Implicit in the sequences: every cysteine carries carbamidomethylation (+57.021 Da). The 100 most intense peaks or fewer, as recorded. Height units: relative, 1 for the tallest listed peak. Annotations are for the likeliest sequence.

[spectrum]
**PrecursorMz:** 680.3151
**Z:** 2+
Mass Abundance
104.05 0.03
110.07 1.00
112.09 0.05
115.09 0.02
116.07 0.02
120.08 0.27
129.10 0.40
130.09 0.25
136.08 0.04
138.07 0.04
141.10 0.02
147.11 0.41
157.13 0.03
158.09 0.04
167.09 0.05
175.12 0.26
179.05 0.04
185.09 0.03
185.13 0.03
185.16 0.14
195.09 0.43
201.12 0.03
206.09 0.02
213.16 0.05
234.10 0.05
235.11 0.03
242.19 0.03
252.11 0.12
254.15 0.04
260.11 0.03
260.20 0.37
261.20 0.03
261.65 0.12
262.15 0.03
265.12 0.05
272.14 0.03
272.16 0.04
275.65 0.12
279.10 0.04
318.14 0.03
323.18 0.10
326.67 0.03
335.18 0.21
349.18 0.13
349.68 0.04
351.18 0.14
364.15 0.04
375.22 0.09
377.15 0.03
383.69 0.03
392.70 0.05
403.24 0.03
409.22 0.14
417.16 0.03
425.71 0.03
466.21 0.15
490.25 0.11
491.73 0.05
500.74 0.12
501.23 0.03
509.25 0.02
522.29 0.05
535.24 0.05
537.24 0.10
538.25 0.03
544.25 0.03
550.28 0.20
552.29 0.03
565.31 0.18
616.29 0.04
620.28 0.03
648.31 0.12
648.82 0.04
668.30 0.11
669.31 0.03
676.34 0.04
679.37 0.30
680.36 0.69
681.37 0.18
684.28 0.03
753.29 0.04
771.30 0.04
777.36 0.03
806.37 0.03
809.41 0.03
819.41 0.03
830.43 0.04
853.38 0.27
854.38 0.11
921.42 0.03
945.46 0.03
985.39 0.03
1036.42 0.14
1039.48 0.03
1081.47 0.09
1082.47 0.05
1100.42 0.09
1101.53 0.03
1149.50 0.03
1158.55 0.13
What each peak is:
m/z 147.11: y1
m/z 260.20: y2
m/z 375.22: y3
m/z 490.25: y4
m/z 195.09: b2
m/z 252.11: b3
m/z 351.18: b4
m/z 466.21: b5
m/z 537.24: b6
m/z 684.28: b7
m/z 771.30: b8
m/z 129.10: y1-H2O
m/z 130.09: y1-NH3
m/z 242.19: y2-H2O
m/z 830.43: y8-CH4SO
m/z 945.46: y9-CH4SO
m/z 234.10: b3-H2O
m/z 620.28: b7-CH4SO
m/z 377.15: b8-H2O²⁺
m/z 167.09: a2
m/z 323.18: a4
m/z 648.31: prec-CH4SO²⁺
m/z 417.16: SVDD internal
m/z 104.05: immonium M
m/z 110.07: immonium H
m/z 261.20: y2 isotope
m/z 538.25: b6 isotope
m/z 648.82: prec-CH4SO²⁺ isotope
Match: HGGVDAM[Oxidation]SVDDLK (99%)
Modifications: oxidation on M7
Monoisotopic mass: 1358.6136 Da
Error: +1.5 ppm
Backbone bonds with an ion: 11 of 12
Protein's organism: Neurospora crassa
Neutral mass: 1358.616 Da
Residues whose order the peaks leave open: H1-G2

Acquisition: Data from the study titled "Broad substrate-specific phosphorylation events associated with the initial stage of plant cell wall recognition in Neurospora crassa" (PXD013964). This one is from Neurospora crassa. Experimental condition: strain: FGSC 2489; genotype: wild type; medium: Vogel's salts, pre-grown on 2% sucrose; treatment: D-xylose; dose: 2 mM; time: 2 minute. The enzyme used for digestion was trypsin. Acquired on Q Exactive.